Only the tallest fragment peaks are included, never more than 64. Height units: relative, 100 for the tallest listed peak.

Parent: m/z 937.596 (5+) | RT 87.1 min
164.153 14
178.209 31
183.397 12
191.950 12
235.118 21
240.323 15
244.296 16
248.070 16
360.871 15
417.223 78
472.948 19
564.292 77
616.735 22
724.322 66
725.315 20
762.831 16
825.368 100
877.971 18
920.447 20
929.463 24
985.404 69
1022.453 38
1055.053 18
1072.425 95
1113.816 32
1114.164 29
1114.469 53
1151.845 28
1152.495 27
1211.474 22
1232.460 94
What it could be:
* C[Carbamidomethyl]DPHEATC[Carbamidomethyl]YDDGKTYHVGEQWQKEYLGAIC[Carbamidomethyl]SC[Carbamidomethyl]TC[Carbamidomethyl]FGGQR (0.60)
Fragment annotation: 235.118: int. PH | 248.070: a2 | 417.223: y4 | 564.292: y5 | 616.735: y10²⁺ | 724.322: y6 | 825.368: y7 | 985.404: y8 | 1072.425: y9 | 1113.816: b28³⁺ | 1152.495: y19-NH3²⁺ | 1232.460: y10

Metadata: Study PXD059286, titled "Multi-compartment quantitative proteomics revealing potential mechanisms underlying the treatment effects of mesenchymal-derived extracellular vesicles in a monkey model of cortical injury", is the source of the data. Species sampled: Macaca mulatta. High Select depletion of abundant plasma proteins, detergent-cocktail extraction, precipitation and on-pellet trypsin digestion (SEPOD); nano-LC on 65 cm CSH C18 column, 180 min gradient, Orbitrap Fusion Lumos DDA, 240k MS1, HCD MS2 in Orbitrap. The sample: material: depleted plasma; health: cortical injury of primary motor cortex; time: 14 days after injury (before second infusion). The sample was digested using trypsin. Which instrument and fragmentation? Orbitrap Fusion Lumos and HCD.